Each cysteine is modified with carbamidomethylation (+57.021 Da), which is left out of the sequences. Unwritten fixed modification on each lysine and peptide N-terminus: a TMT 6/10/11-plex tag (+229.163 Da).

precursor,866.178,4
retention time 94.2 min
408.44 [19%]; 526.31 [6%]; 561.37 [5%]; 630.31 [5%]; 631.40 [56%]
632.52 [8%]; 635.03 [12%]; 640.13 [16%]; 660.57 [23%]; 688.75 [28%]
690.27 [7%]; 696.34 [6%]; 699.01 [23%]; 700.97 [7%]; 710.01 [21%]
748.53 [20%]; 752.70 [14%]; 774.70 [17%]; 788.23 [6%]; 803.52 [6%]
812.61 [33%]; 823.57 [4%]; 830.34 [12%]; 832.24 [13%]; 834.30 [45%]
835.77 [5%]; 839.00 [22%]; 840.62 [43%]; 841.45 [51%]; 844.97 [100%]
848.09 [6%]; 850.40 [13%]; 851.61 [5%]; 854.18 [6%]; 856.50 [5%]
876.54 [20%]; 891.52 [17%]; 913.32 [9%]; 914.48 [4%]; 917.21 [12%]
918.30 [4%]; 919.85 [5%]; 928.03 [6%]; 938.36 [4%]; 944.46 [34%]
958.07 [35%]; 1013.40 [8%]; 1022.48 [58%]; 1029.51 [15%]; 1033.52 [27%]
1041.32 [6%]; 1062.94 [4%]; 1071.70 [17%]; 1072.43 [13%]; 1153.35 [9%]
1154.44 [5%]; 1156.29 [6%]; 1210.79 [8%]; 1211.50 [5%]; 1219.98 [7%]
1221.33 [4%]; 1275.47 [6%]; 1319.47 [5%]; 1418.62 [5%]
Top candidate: VSSQPGQQDYVEYAGQVQFDEREDTK [high, 99%]
Mods: only the fixed ones; Monoisotopic mass: 3460.6789 Da; Explained intensity: 43%; Bonds covered: 13 of 25; Source protein: Isoform 2 of Extracellular matrix organizing protein FRAS1 (FRAS1, Q86XX4-2); Stretches of unproven order: V1-Q4, P5-Q7, Q8-D9, D20-K26
Peaks accounted for: y7(2+) (561.37), y8(2+) (635.03), y9(2+) (699.01), y10(2+) (748.53), y11(2+) (812.61), y13(2+) (876.54), y14(2+) (958.07), y15(2+) (1022.48), y16(2+) (1072.43), y17(2+) (1153.35), y22(3+) (944.46), b4 (631.40), b7 (913.32), b10 (1319.47), b10(2+) (660.57), b11 (1418.62), b11(2+) (710.01), b14(2+) (891.52), b15(2+) (919.85), b17(2+) (1033.52), b4 isotope (632.52), b7 isotope (914.48)

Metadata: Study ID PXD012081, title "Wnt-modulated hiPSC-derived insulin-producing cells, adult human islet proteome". Organism of origin: Homo sapiens. The study tests whether modulating Wnt signalling (WNT3A, WNT4, WNT5A, WNT5B, WNT5A plus WNT5B, or the tankyrase inhibitor G007-LK) helps hiPSC-derived stage 7 insulin-producing cells mature toward adult human islets. Cells from three hiPSC lines at stages S6, S7 day 7, S7 day 14 and Wnt-modulated S7 cells, together with pooled adult human islets, were compared by TMT 11-plex global proteomics. Each LC-MS run is one basic-pH fraction of a multiplexed pool, so each run holds all conditions. Sample conditions: run type: fraction series; material: hiPSC-derived pancreatic endocrine cells and adult pancreatic islets (mixed in TMT pool); extract: basic pH reversed-phase peptide fraction. Cleavage enzyme: trypsin. The mass spectrometer used was Orbitrap Fusion, with CID as the fragmentation method. Fragment tolerance: 0.5 m/z.